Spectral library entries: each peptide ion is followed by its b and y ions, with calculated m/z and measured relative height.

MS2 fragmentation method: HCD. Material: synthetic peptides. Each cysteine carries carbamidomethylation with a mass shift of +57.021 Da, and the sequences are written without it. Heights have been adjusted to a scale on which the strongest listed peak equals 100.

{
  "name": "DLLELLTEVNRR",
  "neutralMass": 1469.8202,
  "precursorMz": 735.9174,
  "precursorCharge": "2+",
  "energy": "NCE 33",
  "peak_mz": [678.404, 500.799, 229.118, 544.331, 175.119, 471.245, 342.202, 621.862, 584.329, 1296.716, 774.422, 887.506, 565.320, 1129.632, 1000.590, 387.714, 697.413, 927.503, 331.220, 798.461, 673.374],
  "intensity": [100, 31, 30, 28, 27, 26, 23, 16, 16, 8, 8, 6, 6, 5, 5, 4, 3, 3, 3, 3, 2],
  "ann": ["y11^2+", "y8^2+", "b2", "y4", "y1", "b4", "b3", "y10^2+", "b5", "b11", "y6", "y7", "y9^2+", "y9", "y8", "y6^2+", "b6", "b8", "y2", "b7", "y5"]
}

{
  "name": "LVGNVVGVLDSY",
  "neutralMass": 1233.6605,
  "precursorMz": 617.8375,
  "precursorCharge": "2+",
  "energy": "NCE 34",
  "peak_mz": [182.081, 269.113, 483.293, 213.160, 384.224, 738.451, 639.382, 270.181, 384.140, 582.361, 497.224, 966.562, 752.383, 851.535, 653.314, 596.293],
  "intensity": [100, 83, 27, 19, 19, 14, 13, 13, 9, 8, 8, 3, 2, 2, 1, 1],
  "ann": ["y1", "y2", "b5", "b2", "b4", "b8", "b7", "b3", "y3", "b6", "y4", "b10", "y7", "b9", "y6", "y5"]
}

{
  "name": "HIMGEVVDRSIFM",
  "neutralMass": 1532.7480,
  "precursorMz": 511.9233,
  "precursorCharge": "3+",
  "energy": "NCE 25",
  "peak_mz": [619.322, 692.856, 150.058, 562.779, 297.127, 568.255, 768.371, 667.323, 867.439, 251.150, 653.344, 382.191, 519.263, 434.223, 439.212, 483.758, 334.165],
  "intensity": [100, 92, 62, 36, 29, 24, 24, 22, 21, 19, 4, 3, 3, 2, 2, 1, 1],
  "ann": ["b11^2+", "b12^2+", "y1", "b10^2+", "y2", "b5", "y6", "b6", "y7", "b2", "y5", "b3", "b9^2+", "y7^2+", "b4", "y8^2+", "b6^2+"]
}

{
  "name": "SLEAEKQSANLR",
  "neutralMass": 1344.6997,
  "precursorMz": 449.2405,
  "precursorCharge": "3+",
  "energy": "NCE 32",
  "peak_mz": [688.374, 560.315, 573.299, 201.123, 408.738, 508.778, 816.469, 473.283, 175.119, 402.246, 945.511, 288.203, 629.841, 330.166, 1016.548],
  "intensity": [100, 91, 58, 46, 37, 31, 28, 25, 21, 19, 11, 6, 6, 5, 2],
  "ann": ["y6", "y5", "y10^2+", "b2", "y7^2+", "y9^2+", "y7", "y4", "y1", "y3", "y8", "y2", "y11^2+", "b3", "y9"]
}

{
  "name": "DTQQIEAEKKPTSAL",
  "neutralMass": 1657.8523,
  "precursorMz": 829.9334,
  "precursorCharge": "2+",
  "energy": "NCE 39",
  "peak_mz": [488.271, 473.199, 616.366, 217.082, 345.140, 744.461, 203.139, 1073.584, 944.541, 132.102, 290.171, 873.504, 391.219, 1186.668, 1171.595, 1043.500],
  "intensity": [100, 83, 67, 61, 59, 27, 20, 18, 18, 17, 14, 12, 11, 8, 4, 3],
  "ann": ["y5", "b4", "y6", "b2", "b3", "y7", "y2", "y10", "y9", "y1", "y3", "y8", "y4", "y11", "b10", "b9"]
}

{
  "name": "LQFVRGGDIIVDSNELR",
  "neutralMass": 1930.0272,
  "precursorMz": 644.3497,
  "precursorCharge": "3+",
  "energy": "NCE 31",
  "peak_mz": [733.348, 832.416, 845.450, 873.458, 986.542, 618.321, 1099.626, 242.150, 644.331, 288.203, 945.500, 175.119, 437.233, 909.479, 771.915, 531.289, 493.775, 1058.584, 417.246, 722.381, 389.218, 1287.654, 416.712, 1198.694, 550.317, 1313.721, 758.431, 822.423, 599.851],
  "intensity": [100, 98, 80, 79, 72, 59, 25, 24, 19, 17, 17, 16, 14, 12, 10, 9, 7, 5, 4, 2, 2, 2, 2, 1, 1, 1, 1, 1, 1],
  "ann": ["y6", "y7", "y15^2+", "b8", "b9", "y5", "b10", "b2", "y12^2+", "y2", "y8", "y1", "b8^2+", "y16^2+", "y14^2+", "y4", "b9^2+", "y9", "y3", "y13^2+", "b3", "y12", "y7^2+", "b11", "b10^2+", "b12", "b7", "b15^2+", "b11^2+"]
}

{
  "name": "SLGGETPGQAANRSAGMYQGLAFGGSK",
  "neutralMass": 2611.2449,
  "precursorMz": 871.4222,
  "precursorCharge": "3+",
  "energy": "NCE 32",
  "peak_mz": [1034.505, 495.256, 348.188, 566.293, 201.123, 736.399, 1206.572, 1085.029, 893.439, 291.166, 985.979, 857.920, 147.113, 258.145, 1027.521, 234.145, 679.377, 315.166, 864.457, 822.402, 1215.583, 957.468, 444.209, 1178.061, 1149.550, 545.257, 765.380, 687.330],
  "intensity": [100, 51, 50, 40, 37, 34, 31, 22, 19, 14, 13, 13, 12, 11, 10, 9, 9, 8, 8, 8, 7, 7, 6, 6, 6, 6, 4, 2],
  "ann": ["y21^2+", "y5", "y4", "y6", "b2", "y8", "y25^2+", "y22^2+", "y18^2+", "y3", "y20^2+", "y17^2+", "y1", "b3", "y10", "y2", "y7", "b4", "y9", "y16^2+", "y12", "y19^2+", "b5", "y24^2+", "y23^2+", "b6", "y15^2+", "y14^2+"]
}

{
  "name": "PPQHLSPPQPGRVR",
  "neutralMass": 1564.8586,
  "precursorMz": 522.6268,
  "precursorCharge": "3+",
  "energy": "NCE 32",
  "peak_mz": [622.355, 553.825, 734.910, 497.283, 453.767, 686.384, 584.363, 660.346, 379.203, 175.119, 292.685, 323.171, 982.510, 427.730, 906.527, 993.559, 195.113],
  "intensity": [100, 61, 60, 59, 47, 36, 32, 26, 24, 21, 15, 13, 11, 9, 8, 7, 4],
  "ann": ["y11^2+", "y10^2+", "y13^2+", "y9^2+", "y8^2+", "y12^2+", "y5", "b6", "b7^2+", "y1", "y5^2+", "b3", "b9", "b8^2+", "y8", "y9", "b2"]
}